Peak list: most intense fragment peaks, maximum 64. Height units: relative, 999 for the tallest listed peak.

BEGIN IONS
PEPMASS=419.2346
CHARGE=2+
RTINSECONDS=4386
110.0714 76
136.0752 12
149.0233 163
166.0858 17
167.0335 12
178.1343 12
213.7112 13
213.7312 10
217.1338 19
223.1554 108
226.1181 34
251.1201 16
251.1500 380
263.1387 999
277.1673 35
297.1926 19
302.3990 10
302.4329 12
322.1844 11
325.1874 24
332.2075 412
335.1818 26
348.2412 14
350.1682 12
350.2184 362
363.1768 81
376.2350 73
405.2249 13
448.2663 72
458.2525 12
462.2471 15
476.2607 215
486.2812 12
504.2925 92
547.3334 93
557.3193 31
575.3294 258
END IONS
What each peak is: 110.0714: imm. H; 166.0858: y1; 223.1554: a2; 226.1181: internal PGA; 251.1500: b2; 263.1387: y2; 325.1874: internal VPGA; 332.2075: b3-H2O; 350.2184: b3; 486.2812: b5-H2O; 504.2925: b5; 547.3334: a6; 557.3193: b6-H2O; 575.3294: b6
Possible peptides:
#1 HLVPGAPF (0.98)
Molecular formula: C41H60N10O9 | Matched intensity: 77% | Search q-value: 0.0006 | Termini: one end was not made by the enzyme

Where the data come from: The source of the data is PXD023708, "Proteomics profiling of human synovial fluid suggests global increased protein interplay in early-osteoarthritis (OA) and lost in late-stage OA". The sample under study is from Homo sapiens. Recorded for this sample: material: synovial fluid; clinical group: knee osteoarthritis. The enzyme used for digestion was trypsin. Setup: Q Exactive HF-X, HCD.